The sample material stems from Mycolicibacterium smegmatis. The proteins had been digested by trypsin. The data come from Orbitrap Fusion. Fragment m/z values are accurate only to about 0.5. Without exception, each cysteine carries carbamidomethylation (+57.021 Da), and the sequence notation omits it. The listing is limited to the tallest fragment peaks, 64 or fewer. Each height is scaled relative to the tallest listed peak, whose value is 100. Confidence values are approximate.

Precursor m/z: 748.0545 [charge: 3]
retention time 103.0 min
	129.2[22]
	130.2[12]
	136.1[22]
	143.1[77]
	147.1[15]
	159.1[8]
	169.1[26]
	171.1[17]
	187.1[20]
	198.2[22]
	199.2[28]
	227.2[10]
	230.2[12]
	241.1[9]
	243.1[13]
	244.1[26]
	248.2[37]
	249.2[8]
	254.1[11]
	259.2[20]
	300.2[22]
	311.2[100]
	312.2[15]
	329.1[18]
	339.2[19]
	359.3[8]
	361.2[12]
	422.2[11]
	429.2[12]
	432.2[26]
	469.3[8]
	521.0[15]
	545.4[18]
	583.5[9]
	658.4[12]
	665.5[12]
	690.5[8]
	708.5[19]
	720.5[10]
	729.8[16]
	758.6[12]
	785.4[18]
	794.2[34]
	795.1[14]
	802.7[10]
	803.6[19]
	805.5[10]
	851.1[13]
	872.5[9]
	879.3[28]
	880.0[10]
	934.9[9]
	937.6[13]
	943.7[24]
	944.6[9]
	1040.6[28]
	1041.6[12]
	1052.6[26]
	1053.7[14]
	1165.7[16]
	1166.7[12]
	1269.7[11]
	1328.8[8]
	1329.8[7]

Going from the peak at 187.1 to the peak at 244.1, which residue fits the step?
The spacing of 57.0 matches glycine (G), whose residue mass is 57.0.

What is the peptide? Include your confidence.
#1 EGGIEGIEEYLDTKYIALTK (0.99)

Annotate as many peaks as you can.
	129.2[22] [y1-18]
	130.2[12] [?]
	136.1[22] [imm. Y]
	143.1[77] [?]
	147.1[15] [y1]
	159.1[8] [a2]
	169.1[26] [b2-18]
	171.1[17] [?]
	187.1[20] [b2]
	198.2[22] [?]
	199.2[28] [?]
	227.2[10] [?]
	230.2[12] [y2-18]
	241.1[9] [?]
	243.1[13] [?]
	244.1[26] [b3]
	248.2[37] [y2]
	249.2[8] [?]
	254.1[11] [?]
	259.2[20] [?]
	300.2[22] [?]
	311.2[100] [?]
	312.2[15] [?]
	329.1[18] [?]
	339.2[19] [b4-18]
	359.3[8] [?]
	361.2[12] [y3]
	422.2[11] [?]
	429.2[12] [?]
	432.2[26] [y4]
	469.3[8] [y8(2+)]
	521.0[15] [?]
	545.4[18] [y5]
	583.5[9] [y10(2+)]
	658.4[12] [?]
	665.5[12] [?]
	690.5[8] [y6-18]
	708.5[19] [y6]
	720.5[10] [?]
	729.8[16] [?]
	758.6[12] [?]
	785.4[18] [b8]
	794.2[34] [y13(2+)]
	795.1[14] [?]
	802.7[10] [?]
	803.6[19] [?]
	805.5[10] [?]
	851.1[13] [?]
	872.5[9] [?]
	879.3[28] [y15(2+)]
	880.0[10] [?]
	934.9[9] [?]
	937.6[13] [y8]
	943.7[24] [y16(2+)]
	944.6[9] [?]
	1040.6[28] [?]
	1041.6[12] [?]
	1052.6[26] [y9]
	1053.7[14] [y9 isotope]
	1165.7[16] [y10]
	1166.7[12] [y10 isotope]
	1269.7[11] [?]
	1328.8[8] [y11]
	1329.8[7] [y11 isotope]

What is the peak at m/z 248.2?
At m/z 248.2: y2, corresponding to the last 2 residues (TK), charge 1+.

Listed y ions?
y1, y2, y3, y4, y5, y6, y8, y9, y10, y11, y13, y15 and y16.